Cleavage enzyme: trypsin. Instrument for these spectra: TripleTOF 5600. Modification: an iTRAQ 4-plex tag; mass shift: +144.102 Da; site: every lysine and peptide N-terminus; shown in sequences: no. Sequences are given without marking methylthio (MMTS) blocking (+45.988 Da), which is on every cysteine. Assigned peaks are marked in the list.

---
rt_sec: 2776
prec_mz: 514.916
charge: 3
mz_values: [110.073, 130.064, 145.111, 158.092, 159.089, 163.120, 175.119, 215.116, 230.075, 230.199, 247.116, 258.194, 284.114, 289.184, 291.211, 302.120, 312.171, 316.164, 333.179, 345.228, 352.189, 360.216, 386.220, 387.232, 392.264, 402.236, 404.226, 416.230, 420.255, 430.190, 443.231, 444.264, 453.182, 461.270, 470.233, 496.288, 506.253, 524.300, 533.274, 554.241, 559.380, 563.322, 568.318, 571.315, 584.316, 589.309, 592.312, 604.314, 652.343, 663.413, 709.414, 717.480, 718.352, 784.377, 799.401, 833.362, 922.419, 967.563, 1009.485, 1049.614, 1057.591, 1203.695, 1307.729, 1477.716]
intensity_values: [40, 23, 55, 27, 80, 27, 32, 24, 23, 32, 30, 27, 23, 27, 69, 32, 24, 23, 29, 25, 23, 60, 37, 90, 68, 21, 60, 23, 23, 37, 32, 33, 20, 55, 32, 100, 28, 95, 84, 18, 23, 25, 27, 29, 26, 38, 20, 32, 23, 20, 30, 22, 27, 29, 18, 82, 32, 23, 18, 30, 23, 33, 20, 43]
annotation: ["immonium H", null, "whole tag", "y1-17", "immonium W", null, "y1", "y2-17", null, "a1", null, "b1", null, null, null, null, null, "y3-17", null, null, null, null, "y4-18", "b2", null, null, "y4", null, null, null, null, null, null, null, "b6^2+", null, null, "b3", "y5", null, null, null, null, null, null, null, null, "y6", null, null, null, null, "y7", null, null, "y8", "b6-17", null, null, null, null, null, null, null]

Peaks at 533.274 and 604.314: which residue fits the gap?
Measured gap 71.040 versus residue mass 71.037: a match to alanine (A).

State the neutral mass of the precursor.
By the relation M = (m/z − 1.00728) × 3, M is 1541.726 Da.

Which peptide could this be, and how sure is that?
LEHWDNAEATGR (99%)

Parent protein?
Pyridine nucleotide-disulfide oxidoreductase (DN052_02685, A0A2W1K510), residues 294 to 305.

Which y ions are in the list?
y1, y4, y5, y6, y7 and y8.

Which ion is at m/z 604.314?
The signal at m/z 604.314 is annotated y6: the last 6 residues (AEATGR), charge 1+.